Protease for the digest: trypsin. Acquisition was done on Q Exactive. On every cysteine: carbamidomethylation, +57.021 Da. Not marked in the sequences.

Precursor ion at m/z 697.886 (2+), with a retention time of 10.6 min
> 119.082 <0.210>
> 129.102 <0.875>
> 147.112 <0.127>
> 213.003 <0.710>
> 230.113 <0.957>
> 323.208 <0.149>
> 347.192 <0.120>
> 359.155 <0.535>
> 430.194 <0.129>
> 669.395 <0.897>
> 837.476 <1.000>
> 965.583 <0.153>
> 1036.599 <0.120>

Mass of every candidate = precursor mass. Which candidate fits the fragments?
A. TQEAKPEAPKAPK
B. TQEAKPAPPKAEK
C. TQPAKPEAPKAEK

TQEAKPAPPKAEK, option B.

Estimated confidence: 99%
Fragment ions: 129.10 (y1-18); 147.11 (y1); 230.11 (b2); 323.21 (int. PPK); 347.19 (y3); 359.16 (b3); 430.19 (b4); 669.40 (y6); 837.48 (y8); 965.58 (y9); 1036.60 (y10)